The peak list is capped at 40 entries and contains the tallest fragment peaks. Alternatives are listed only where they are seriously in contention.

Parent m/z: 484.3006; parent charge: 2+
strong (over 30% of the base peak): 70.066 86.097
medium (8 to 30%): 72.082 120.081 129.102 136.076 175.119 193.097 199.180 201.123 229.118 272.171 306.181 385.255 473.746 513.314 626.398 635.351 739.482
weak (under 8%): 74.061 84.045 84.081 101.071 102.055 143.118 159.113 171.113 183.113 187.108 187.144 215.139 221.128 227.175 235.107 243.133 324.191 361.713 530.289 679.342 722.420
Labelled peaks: 175.119 y1 +R, 272.171 y2 +P, 385.255 y3 +L, 513.314 y4 +Q, 626.398 y5 +L, 739.482 y6 +L, 229.118 b2 +EV, 324.191 b3-H2O, 102.055 a1, 201.123 a2, 199.180 internal LL-CO, 227.175 internal LL, 70.066 Imm-P, 72.082 Imm-V, 84.045 Imm-E-H2O, 86.097 Imm-L/I, 101.071 Imm-Q
Best match: EVLLQLPR
ID confidence: 99%
Mods: none; Monoisotopic mass: 966.5862 Da; Error: +0.4 ppm; Intensity explained: 64%; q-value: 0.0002; Measured neutral mass: 966.587 Da; Residues the ladder does not order: E1-V2

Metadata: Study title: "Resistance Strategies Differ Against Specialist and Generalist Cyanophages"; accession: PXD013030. Sample conditions: organism: Synechococcus; treatment: uninfected. Digested with trypsin. Fragmentation: HCD; instrument: Q Exactive.